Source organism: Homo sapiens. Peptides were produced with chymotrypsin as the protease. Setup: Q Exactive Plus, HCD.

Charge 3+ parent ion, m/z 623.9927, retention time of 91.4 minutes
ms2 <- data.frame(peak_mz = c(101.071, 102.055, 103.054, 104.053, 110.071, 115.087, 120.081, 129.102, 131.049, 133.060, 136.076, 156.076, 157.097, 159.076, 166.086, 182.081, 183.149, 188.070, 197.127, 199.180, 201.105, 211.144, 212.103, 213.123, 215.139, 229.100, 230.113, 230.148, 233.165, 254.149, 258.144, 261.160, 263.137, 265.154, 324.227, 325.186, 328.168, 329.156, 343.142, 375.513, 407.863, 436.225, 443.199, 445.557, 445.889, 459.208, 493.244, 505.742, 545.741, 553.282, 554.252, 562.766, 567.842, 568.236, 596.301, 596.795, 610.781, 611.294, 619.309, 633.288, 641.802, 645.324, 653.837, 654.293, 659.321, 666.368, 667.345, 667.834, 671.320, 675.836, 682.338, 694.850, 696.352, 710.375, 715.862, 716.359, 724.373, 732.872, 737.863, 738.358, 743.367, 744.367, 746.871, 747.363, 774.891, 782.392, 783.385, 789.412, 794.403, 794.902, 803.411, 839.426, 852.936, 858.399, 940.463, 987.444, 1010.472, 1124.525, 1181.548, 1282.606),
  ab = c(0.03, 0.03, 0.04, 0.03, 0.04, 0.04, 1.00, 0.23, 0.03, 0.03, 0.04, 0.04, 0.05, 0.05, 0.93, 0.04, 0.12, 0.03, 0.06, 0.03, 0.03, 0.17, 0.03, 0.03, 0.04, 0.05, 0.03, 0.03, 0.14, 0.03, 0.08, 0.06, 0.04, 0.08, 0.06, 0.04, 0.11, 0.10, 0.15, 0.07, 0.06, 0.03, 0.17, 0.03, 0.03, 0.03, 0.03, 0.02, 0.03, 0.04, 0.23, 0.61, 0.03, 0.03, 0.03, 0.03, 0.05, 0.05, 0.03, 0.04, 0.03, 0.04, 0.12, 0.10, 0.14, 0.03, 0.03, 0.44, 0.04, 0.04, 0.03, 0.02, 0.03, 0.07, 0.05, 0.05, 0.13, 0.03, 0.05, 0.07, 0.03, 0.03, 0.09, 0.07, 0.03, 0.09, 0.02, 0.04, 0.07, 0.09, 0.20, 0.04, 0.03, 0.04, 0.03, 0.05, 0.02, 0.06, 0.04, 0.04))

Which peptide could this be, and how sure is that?
RGDNPNKPMNPLITGVF
Probability: 99%

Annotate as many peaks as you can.
120.08	Imm-F
166.09	y1
562.77	b10^2
667.83	b12^2
129.10	internal GV-CO
554.25	b10-NH3^2
803.41	b15^2
211.14	internal PL
443.20	b4
343.14	internal PMN
659.32	b12-NH3^2
724.37	b13^2
183.15	internal PL-CO
329.16	b3
654.29	b6
782.39	b7
794.90	b15-NH3^2
258.14	internal TGV
265.15	y2
794.40	b15-H2O^2
1124.53	b10
197.13	internal IT-H2O
324.23	internal PLI
159.08	internal TG
611.29	b11^2
229.10	internal PM
716.36	b13-NH3^2+i
715.86	b13-NH3^2
157.10	internal GV
325.19	internal NPL
156.08	b3-H2O^2
553.28	internal PMNPL
215.14	internal IT
212.10	internal NP
201.11	internal PM-CO
666.37	internal PMNPLI
104.05	Imm-M
852.94	b16^2
505.74	b9^2
1010.47	b9
Further peaks fit a co-eluting peptide: LFEDFSKASGF, charge 2, m/z 624.30; its peaks: b2 261.16, y6 596.30, y7 743.37, y8 858.40, y9 987.44